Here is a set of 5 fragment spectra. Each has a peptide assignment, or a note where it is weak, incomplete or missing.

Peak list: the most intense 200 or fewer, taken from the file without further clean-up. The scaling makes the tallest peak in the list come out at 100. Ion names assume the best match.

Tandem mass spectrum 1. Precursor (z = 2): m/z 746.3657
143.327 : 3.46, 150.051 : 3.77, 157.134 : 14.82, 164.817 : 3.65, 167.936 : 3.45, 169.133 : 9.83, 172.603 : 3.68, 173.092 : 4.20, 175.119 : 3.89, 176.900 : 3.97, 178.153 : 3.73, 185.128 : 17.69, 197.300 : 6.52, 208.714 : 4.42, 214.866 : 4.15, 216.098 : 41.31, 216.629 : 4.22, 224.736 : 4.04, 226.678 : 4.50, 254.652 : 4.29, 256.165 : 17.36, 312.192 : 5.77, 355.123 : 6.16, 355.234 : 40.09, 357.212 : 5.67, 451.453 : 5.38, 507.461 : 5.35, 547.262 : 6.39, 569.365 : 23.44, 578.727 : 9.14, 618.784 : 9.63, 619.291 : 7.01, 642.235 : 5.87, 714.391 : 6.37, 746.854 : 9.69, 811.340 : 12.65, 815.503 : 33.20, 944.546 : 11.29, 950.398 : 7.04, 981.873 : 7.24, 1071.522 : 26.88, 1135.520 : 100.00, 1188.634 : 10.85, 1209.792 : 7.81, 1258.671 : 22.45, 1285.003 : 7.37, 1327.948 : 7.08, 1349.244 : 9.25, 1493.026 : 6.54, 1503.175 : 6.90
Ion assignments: y1 +R 175.119, y6 811.340, y9 +PVQ 1135.520, y10++ +T 618.784, b2 +AI 185.128, b3 +A 256.165, b4 +T 357.212, y9-CH4SO 1071.522, a2 157.134, y10++ 13C 619.291
Matches:
#1 AIATPVQGVW[+31.9898]DM[+15.9949]R (35%)

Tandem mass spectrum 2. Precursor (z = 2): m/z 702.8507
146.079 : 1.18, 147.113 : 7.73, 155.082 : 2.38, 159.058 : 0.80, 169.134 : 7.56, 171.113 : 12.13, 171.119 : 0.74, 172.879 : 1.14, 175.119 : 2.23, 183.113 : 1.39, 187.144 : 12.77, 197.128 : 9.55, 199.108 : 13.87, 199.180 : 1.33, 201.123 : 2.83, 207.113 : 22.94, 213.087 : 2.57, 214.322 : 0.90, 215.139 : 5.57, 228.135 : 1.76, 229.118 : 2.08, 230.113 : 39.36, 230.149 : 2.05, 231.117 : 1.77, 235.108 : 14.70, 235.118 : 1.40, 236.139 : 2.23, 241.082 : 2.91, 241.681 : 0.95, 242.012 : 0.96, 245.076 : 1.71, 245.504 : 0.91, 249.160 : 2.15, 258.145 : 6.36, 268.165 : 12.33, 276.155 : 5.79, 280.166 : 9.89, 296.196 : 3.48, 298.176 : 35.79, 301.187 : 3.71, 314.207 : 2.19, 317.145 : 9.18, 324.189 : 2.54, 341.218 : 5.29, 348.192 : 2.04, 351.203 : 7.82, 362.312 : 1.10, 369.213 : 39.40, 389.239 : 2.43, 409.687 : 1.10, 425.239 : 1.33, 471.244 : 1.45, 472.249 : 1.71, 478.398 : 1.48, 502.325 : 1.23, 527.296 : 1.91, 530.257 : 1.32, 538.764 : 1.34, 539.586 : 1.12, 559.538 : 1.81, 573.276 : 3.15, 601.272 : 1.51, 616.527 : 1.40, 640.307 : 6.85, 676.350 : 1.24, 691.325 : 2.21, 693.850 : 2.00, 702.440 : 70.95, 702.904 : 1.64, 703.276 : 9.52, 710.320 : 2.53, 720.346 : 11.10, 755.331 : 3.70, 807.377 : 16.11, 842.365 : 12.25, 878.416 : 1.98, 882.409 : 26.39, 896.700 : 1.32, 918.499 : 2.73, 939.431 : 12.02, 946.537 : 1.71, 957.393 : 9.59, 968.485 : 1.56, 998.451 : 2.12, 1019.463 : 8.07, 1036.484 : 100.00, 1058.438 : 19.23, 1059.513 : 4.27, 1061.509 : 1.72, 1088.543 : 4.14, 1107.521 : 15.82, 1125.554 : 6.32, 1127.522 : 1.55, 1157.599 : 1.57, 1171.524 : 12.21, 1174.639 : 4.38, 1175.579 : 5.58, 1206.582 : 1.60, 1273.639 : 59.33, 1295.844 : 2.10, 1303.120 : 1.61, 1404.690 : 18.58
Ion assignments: y2 +PN 230.113, y3 +S 317.145, y5 +HF 601.272, y8 +PPS 882.409, y9 +G 939.431, y10 +P 1036.484, y11 +A 1107.521, y12 +V 1206.582, b2 +TP 199.108, b3 +V 298.176, b4 +A 369.213, b10++ 471.244, b11 +F 1088.543, b12 +S 1175.579, y2-NH3 213.087, y10-NH3 1019.463, b3-H2O 280.166, b4-H2O 351.203, a2 171.113, a4 341.218, precursor-H2O++ 693.850, precursor 1404.690, int(PG) 155.082, int(PV-CO) 169.134, int(PV) 197.128, int(FS-CO) 207.113, int(FS) 235.108, int(PVA) 268.165, int(PGPPSH) 573.276, y2 13C 231.117
Matches:
#1 TPVAPGPPSHFSPN (99%)
Molecular formula: C64H93N17O19; Intensity explained: 54%; Bond coverage: 9 of 13; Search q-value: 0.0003; Peptide ends: one end was not made by the enzyme

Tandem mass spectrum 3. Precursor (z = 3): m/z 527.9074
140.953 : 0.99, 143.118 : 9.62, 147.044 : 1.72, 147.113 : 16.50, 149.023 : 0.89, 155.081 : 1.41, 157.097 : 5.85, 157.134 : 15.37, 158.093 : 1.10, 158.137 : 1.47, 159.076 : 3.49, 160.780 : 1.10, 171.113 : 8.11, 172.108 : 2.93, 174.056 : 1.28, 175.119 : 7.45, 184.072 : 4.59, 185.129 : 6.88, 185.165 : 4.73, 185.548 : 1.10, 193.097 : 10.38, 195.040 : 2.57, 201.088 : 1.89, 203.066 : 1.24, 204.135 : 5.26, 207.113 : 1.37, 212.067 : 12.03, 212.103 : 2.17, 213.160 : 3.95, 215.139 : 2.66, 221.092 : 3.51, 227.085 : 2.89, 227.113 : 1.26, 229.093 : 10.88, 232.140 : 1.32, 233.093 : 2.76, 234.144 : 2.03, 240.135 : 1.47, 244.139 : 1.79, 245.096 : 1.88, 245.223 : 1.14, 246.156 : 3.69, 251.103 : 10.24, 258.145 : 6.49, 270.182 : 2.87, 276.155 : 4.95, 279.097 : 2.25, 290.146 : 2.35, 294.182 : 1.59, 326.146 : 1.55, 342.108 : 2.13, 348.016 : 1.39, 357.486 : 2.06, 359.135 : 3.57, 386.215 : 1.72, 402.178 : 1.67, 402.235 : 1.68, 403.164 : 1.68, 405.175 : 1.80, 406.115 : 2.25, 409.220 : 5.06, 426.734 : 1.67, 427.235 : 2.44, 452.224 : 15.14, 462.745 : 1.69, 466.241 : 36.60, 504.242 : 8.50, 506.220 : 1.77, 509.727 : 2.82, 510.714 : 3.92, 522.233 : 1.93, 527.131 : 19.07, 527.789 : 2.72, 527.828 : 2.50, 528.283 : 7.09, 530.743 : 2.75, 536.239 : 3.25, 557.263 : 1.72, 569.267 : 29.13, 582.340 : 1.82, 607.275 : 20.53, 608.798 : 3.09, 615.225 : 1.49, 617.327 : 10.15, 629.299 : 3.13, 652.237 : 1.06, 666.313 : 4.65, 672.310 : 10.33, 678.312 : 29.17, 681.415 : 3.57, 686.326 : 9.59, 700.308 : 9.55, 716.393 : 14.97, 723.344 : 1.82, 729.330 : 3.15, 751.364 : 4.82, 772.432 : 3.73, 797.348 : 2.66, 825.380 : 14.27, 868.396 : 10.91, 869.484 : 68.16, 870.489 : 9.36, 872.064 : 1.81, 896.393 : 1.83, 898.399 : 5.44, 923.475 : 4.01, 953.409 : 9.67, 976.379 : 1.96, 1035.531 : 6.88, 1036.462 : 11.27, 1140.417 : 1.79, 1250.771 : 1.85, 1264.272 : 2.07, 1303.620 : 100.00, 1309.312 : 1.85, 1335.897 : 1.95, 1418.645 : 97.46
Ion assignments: y2 +GR[+14.0157] 246.156, y3 +Y 409.220, y4 +G 466.241, y5 +Y 629.299, y6 +G 686.326, y10++ 530.743, y11++ +R 608.798, y12 +S 1303.620, y13 +D 1418.645, b2 +YD 279.097, b4 +SR 522.233, b8 896.393, b9 +G 953.409, y1-NH3 172.108, a2 251.103, a8 868.396, int(PGG) 212.103
Matches:
#1 YDSRPGGYGYGYGR[+14.0157] (80%)

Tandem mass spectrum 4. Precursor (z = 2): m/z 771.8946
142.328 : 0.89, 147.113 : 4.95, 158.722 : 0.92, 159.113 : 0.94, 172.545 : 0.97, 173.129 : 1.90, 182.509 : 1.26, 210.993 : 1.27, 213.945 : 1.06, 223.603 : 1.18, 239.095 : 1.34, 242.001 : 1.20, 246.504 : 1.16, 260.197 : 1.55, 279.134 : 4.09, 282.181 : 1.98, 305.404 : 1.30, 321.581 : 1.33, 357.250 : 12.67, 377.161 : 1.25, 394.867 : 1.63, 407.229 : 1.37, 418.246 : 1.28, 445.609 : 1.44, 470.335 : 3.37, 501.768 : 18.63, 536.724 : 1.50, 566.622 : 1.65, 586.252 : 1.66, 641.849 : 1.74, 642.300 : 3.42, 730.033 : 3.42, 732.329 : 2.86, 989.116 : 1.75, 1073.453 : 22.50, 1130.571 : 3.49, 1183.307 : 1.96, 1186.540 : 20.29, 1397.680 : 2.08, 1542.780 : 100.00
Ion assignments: y1 +K 147.113, y2 +I 260.197, y3 +P 357.250, y4 +L 470.335, b5 732.329, b8 +PED 1073.453, b9 +L 1186.540, b10++ +P 642.300, precursor 1542.780
Matches:
#1 DEW[+31.9898]LRPEDLPIK (35%)

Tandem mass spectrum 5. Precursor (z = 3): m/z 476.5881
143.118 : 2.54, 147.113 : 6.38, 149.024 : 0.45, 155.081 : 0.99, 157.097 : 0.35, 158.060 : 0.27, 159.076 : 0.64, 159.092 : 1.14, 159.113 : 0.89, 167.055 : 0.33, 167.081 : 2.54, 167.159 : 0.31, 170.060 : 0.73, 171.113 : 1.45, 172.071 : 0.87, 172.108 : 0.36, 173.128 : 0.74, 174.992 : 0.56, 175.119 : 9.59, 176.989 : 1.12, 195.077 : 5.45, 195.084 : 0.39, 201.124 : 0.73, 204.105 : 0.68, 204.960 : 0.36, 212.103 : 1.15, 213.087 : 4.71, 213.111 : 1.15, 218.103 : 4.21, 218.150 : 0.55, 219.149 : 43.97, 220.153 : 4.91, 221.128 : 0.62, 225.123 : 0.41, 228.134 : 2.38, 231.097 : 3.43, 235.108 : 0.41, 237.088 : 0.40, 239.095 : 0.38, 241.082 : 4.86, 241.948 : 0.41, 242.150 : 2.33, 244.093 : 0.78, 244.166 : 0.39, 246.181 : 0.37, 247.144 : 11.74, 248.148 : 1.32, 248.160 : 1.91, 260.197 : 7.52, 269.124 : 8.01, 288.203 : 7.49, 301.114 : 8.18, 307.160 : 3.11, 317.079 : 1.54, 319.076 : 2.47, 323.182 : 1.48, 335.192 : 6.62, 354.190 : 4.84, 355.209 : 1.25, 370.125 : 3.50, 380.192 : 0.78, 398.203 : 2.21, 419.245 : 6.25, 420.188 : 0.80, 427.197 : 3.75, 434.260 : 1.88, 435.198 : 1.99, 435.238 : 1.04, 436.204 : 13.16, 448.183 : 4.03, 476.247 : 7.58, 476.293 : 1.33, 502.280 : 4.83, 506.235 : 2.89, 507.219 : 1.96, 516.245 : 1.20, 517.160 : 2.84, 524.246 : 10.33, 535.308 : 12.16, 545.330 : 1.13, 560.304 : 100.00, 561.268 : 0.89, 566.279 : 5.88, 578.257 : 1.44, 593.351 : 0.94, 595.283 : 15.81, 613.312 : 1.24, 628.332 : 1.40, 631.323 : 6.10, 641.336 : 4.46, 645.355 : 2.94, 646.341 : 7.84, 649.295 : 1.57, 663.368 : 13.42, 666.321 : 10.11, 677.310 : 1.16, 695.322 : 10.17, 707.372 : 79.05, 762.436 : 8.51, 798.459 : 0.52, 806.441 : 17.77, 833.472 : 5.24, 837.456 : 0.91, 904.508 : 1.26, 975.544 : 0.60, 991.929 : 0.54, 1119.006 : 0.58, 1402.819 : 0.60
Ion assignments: y1 +K 147.113, y2 +T 248.160, y3 +S 335.192, y4 +V 434.260, y5 +T 535.308, y6 +Q 663.368, y7 +V 762.436, y8 +A 833.472, y9 +A 904.508, y10 +A 975.544, b2 +PG 155.081, b3 +N 269.124, b6 +PSA 524.246, b7 +A 595.283, b8 +A 666.321, y6-H2O 645.355, y6-NH3 646.341, y6-H2O++ 323.182, y13-H2O++ 628.332, b5-H2O 435.198, b6-H2O 506.235, b6-NH3 507.219, b7-NH3 578.257, b8-NH3 649.295, int(AAV) 242.150, int(PSAAA) 398.203
Matches:
#1 PGNPSAAAVQTVSTK (98%)
Molecular formula: C60H102N18O22; Intensity explained: 23%; Bond coverage: 12 of 14; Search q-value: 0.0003

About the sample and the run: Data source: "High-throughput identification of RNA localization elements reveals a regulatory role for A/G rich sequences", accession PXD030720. The sample is from Mus musculus. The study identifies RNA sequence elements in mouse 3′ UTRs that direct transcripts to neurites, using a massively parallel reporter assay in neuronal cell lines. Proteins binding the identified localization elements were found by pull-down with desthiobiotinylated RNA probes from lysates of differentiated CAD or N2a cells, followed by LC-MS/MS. Peptides were produced with trypsin as the protease. Source instrument: Q Exactive HF. Where isotope peaks gave a fragment's charge, it was converted to its singly charged m/z.